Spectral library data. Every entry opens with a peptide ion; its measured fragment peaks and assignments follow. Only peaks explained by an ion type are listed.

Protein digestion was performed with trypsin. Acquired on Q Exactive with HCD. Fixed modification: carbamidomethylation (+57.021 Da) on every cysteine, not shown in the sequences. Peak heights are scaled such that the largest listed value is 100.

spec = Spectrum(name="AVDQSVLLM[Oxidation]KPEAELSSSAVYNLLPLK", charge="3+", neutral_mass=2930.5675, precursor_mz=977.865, mz_array=[129.1024, 130.0864, 136.0758, 143.1181, 147.1130, 171.1131, 183.1494, 211.1443, 215.1029, 216.0982, 227.1027, 227.1757, 244.0931, 260.1971, 261.1268, 276.1379, 278.1135, 286.1397, 298.1396, 300.1917, 313.1145, 331.1246, 339.2400, 343.1614, 357.2499, 374.2110, 377.1831, 389.2224, 391.1987, 414.1986, 427.1829, 430.1938, 470.3353, 483.2191, 501.2290, 540.2676, 582.2873, 583.4195, 600.2996, 697.4632, 860.5266, 959.5947, 1030.6345, 1117.6696, 1204.6969, 1291.7278, 1830.9888], intensity_array=[22, 9, 8, 41, 27, 27, 23, 18, 4, 6, 8, 5, 28, 14, 9, 19, 14, 13, 12, 6, 20, 9, 5, 6, 100, 6, 8, 4, 11, 7, 14, 4, 23, 10, 10, 7, 7, 5, 6, 7, 14, 7, 6, 6, 7, 9, 6], label=["y1-H2O", "y1-NH3", "imm Y", "a2", "y1", "b2", "int. LP-CO", "int. LP", "int. VD", "int. QS", "int. PE", "int. LL", "int. DQ", "y2", "int. LM[Oxidation]", "int. M[Oxidation]K", "int. YN", "b3", "int. PEA", "int. SVL", "int. DQS-H2O", "int. DQS", "y3-H2O", "int. VDQ", "y3", "int. LLM[Oxidation]", "int. VYN", "int. LM[Oxidation]K", "int. YNL", "b4", "int. PEAE", "int. VDQS", "y4", "b5-H2O", "b5", "int. PEAEL", "b6-H2O", "y5", "b6", "y6", "y7", "y8", "y9", "y10", "y11", "y12", "y17"])
Estimated confidence: very high

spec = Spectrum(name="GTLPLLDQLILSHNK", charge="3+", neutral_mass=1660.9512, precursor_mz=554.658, mz_array=[129.1025, 130.0865, 131.0814, 141.0659, 147.1129, 159.0767, 244.1661, 254.1502, 261.1581, 398.2160, 485.2470, 598.3316, 711.4146, 1067.5847], intensity_array=[100, 34, 15, 25, 44, 18, 14, 35, 46, 21, 35, 37, 22, 13], label=["y1-H2O", "y1-NH3", "y2^2", "b2-H2O", "y1", "b2", "a3", "b3-H2O", "y2", "y3", "y4", "y5", "y6", "y9"])
Estimated confidence: very high